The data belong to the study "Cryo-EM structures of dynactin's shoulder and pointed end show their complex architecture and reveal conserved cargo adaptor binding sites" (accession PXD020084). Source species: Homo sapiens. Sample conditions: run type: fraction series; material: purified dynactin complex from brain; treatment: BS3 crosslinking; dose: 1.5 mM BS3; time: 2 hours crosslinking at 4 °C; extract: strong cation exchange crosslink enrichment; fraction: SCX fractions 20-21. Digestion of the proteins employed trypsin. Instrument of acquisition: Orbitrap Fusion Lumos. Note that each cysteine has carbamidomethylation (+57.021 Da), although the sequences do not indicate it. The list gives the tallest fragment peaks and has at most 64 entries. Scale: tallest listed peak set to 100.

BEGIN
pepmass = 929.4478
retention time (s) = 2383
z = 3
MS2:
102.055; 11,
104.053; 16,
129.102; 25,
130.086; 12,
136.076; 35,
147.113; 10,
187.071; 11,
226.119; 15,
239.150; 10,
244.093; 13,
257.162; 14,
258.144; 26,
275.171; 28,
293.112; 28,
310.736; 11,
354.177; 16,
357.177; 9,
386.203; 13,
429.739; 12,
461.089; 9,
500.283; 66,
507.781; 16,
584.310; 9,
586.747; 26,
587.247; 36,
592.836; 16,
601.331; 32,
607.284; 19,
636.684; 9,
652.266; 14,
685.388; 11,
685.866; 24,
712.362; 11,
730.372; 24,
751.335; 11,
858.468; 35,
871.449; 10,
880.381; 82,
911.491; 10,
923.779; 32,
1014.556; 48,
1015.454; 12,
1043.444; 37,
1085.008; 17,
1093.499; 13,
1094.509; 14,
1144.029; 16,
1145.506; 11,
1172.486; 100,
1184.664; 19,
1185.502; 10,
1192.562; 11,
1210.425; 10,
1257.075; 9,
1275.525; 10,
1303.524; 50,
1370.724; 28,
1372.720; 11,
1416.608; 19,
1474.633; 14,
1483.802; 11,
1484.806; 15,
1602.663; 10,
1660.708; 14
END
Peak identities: 147.11: y1, 275.17: y2, 500.28: y4, 601.33: y5, 730.37: y6, 858.47: y7, 429.74: y7^2, 1014.56: y9, 507.78: y9^2, 1184.66: y11, 592.84: y11^2, 1370.72: y13, 685.87: y13^2, 1483.80: y14, 607.28: b5, 751.34: b7, 880.38: b8, 1043.44: b9, 1172.49: b10, 586.75: b10^2, 1303.52: b11, 652.27: b11^2, 1416.61: b12, 1602.66: b14, 1093.50: b20^2, 1144.03: b21^2, 1192.56: b22^2, 129.10: y1-H2O, 130.09: y1-NH3, 257.16: y2-H2O, 258.14: y2-NH3, 386.20: y3-NH3, 584.31: y5-NH3, 712.36: y6-H2O, 357.18: y6-NH3^2, 1015.45: a9, 1275.53: a11, 923.78: precursor-NH3^3, 187.07: int. GE, 226.12: int. PQ, 244.09: int. GEG, 293.11: int. YE, 354.18: int. PQQ, 102.06: Imm-E, 104.05: Imm-M, 136.08: Imm-Y, 587.25: b10^2 13C, 1484.81: y14 13C
Candidate peptides:
  RTGYESGEYEMLGEGLGVKETPQQK (confident, 99%)
PTMs: none
Explained intensity: 86%
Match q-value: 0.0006
Protein: Dynactin subunit 2 (DCTN2, Q13561)
Observed mass: 2785.322 Da